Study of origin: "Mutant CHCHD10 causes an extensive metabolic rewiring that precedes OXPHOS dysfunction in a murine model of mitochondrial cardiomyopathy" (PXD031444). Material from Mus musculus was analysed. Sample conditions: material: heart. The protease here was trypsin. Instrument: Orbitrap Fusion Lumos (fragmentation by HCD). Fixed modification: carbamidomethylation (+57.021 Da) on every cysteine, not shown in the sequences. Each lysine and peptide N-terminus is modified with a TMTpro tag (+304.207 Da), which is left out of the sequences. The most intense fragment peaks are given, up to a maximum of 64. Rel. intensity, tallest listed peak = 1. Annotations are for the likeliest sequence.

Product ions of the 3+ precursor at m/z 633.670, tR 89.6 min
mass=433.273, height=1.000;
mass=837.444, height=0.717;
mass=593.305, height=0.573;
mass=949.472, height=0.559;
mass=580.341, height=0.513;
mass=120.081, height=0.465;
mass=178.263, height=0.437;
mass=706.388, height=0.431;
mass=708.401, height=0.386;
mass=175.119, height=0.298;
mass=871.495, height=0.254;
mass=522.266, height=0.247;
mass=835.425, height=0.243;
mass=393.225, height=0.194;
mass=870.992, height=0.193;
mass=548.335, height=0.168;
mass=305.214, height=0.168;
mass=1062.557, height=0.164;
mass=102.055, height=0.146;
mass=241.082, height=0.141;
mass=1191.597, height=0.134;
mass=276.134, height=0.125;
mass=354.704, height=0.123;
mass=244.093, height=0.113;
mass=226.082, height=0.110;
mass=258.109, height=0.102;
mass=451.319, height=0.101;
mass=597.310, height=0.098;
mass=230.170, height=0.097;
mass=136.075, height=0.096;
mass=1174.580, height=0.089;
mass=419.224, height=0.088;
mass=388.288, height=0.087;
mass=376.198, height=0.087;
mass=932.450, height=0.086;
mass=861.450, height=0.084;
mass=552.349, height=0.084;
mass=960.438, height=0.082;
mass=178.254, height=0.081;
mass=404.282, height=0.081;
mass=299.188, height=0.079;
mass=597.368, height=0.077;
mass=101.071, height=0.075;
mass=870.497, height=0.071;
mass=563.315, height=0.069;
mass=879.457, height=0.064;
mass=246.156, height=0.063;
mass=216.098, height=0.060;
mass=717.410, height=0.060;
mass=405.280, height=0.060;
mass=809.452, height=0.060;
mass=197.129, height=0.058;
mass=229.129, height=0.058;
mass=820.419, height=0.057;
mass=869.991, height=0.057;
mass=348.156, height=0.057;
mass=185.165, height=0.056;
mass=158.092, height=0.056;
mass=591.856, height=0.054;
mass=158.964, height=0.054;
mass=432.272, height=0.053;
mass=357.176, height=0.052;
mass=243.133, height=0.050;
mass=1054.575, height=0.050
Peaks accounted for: imm Q at 101.071; imm E at 102.055; imm F at 120.081; y1-NH3 at 158.092; y1 at 175.119; internal-NE-CO at 216.098; internal-NE-H2O at 226.082; y2-NH3 at 229.129; internal-EL at 243.133; internal-NE at 244.093; y2 at 246.156; internal-QE at 258.109; internal-FQ at 276.134; tag ion at 305.214; internal-AEF at 348.156; internal-ELN at 357.176; y3-NH3 at 376.198; y3 at 393.225; a1 at 405.280; b1 at 433.273; y4 at 522.266; a2 at 552.349; b2-NH3 at 563.315; b2 at 580.341; y5 at 593.305; y6 at 706.388; b3 at 708.401; a4 at 809.452; b4-NH3 at 820.419; y7 at 835.425; b4 at 837.444; y8-NH3 at 932.450; y8 at 949.472; y9 at 1062.557; y10-NH3 at 1174.580; y10 at 1191.597
Peptide candidates:
#1 QFQELNELAEFAR (99%)
Cleavages seen: 12 of 12
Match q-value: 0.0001
Protein's organism: Mus musculus
Observed mass: 1897.988 Da
Order taken from the database: none